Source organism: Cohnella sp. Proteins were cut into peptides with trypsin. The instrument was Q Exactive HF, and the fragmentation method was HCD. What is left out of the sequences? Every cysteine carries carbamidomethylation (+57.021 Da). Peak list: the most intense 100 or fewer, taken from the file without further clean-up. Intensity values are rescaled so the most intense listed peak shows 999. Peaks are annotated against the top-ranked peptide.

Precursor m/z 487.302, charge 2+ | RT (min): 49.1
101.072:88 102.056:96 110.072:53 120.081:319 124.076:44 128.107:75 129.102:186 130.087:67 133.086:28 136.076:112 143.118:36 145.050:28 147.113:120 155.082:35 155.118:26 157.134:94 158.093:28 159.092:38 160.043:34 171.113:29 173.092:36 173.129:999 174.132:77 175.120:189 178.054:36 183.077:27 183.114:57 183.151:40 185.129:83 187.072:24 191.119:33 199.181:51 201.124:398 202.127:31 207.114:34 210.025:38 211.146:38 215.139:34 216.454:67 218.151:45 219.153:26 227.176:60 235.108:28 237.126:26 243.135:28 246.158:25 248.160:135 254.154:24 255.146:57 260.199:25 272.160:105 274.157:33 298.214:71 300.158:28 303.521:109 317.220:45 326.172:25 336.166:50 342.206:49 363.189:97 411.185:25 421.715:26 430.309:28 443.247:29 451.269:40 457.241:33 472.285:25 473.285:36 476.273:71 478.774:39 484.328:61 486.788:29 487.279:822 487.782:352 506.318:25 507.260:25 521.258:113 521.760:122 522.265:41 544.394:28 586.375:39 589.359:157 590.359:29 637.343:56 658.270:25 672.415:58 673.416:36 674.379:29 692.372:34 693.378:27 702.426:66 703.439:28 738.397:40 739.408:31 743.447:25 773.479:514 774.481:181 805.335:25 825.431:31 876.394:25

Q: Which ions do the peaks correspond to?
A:
| m/z | ion |
|---|---|
| 173.129 | a2 |
| 773.479 | y7 |
| 201.124 | b2 |
| 129.102 | y1-H2O |
| 774.481 | y7 iso1 |
| 589.359 | y5 |
| 248.160 | y2 |
| 147.113 | y1 |
| 272.160 | b3 |
| 363.189 | y3 |
| 157.134 | internal AI-CO |
| 185.129 | internal AI |
| 174.132 | a2 iso1 |
| 476.273 | y4 |
| 298.214 | internal AIL |
| 130.087 | y1-NH3 |
| 227.176 | internal IL |
| 183.114 | b2-H2O |
| 199.181 | internal IL-CO |
| 143.118 | internal VA-CO |
| 202.127 | b2 iso1 |
| 171.113 | internal VA |
| 443.247 | internal LLDT |
| 590.359 | y5 iso1 |

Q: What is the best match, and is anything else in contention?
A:
- TVAILLDTK, almost certain, 99%